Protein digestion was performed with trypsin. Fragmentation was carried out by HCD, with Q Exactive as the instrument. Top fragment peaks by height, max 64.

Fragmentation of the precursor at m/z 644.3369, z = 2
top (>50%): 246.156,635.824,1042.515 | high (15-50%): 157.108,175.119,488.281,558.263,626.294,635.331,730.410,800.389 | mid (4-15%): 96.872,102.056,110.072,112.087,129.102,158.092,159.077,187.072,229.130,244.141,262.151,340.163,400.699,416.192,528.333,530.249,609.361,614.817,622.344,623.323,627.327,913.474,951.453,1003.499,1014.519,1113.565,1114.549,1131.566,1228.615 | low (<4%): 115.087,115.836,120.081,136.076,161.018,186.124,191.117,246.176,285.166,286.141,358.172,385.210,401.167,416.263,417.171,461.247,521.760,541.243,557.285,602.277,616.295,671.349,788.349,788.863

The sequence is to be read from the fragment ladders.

Converting the precursor at m/z 644.3369 (2+) to neutral mass gives 1286.659 Da.

Reading the y ions from the C-terminus, with water plus a proton (19.018) as the start:
y1 175.119: +156.101 = R
y2 246.156: +71.037 = A
y4 488.281: +242.125 = possibly E + L/I, or K + N (order not shown)
y6 730.410: +242.129 = possibly E + L/I, or K + N (order not shown)
y? 1003.499: +273.089 = an unread stretch
y? 1131.566: +128.067 = Q
Step from the last y ion to MH+: 156.10 = R

b-ion ladder, read starting at the N-terminus, from a single proton (1.007):
b2 285.166: +284.159 = possibly Q + R (order not shown)
b? 558.263: +273.097 = possibly C(+57.02) + L/I, or S + W (order not shown)
b? 671.349: +113.086 = L/I
b? 800.389: +129.040 = E
b? 913.474: +113.085 = L/I
b? 1042.515: +129.041 = E
Difference between MH+ less water and the last b ion: 227.14 = possibly A + R, or L/I + N, or Q + V (order not shown)

Partial sequence: RQ<gap 273.097>LELEAR. Each L may be isoleucine.

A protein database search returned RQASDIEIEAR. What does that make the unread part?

- ASD: calculated 273.096, observed 273.097
Calculated mass 1286.658 Da; observed 1286.659 Da.

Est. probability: 99%
Matched peaks:
102.056 imm(E)
112.087 imm(R-NH3)
157.108 y1-H2O
158.092 y1-NH3
159.077 int AS
175.119 y1
229.130 y2-NH3
246.156 y2
285.166 b2
358.172 y3-NH3
400.699 b7^2
488.281 y4
521.760 b9^2
541.243 b5-NH3
557.285 b10^2
558.263 b5
635.331 precursor-H2O^2
635.824 precursor-NH3^2
671.349 b6
730.410 y6
800.389 b7
913.474 b8
1003.499 y9
1014.519 a9
1042.515 b9
1131.566 y10